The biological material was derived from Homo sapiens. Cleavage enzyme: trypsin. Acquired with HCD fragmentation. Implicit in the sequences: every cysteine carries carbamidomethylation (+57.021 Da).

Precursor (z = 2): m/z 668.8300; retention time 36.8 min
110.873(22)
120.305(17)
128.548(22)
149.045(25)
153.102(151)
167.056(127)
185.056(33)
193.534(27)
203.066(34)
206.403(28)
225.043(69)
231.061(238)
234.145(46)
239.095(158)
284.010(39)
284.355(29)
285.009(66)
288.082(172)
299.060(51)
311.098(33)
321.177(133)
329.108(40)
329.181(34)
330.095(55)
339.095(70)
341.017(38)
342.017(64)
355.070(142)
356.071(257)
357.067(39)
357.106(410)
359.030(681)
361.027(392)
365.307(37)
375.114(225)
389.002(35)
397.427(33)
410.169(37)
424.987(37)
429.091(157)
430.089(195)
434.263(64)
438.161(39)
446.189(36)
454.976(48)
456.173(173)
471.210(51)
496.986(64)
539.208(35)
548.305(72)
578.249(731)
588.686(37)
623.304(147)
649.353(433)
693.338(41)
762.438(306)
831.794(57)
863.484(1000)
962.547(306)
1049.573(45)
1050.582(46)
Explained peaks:
a2+ 203.07
b2+ 231.06
y2+ 234.15
b3+ 288.08
y3+ 321.18
internal-ITN 329.18
b4-H2O+ 357.11
b4+ 375.11
y4+ 434.26
b5-H2O+ 456.17
y5+ 548.31
y6+ 649.35
y7+ 762.44
y8+ 863.48
y9+ 962.55
Rank 1: DDGSVTITNLSSK
Confidence: 0.90
Lower-ranked matches: nothing close
Modifications: none | Molecular formula: C54H93N15O24 | Precursor mass error: -4.7 ppm | Backbone bonds with an ion: 10 of 12 | Precursor neutral mass: 1335.645 Da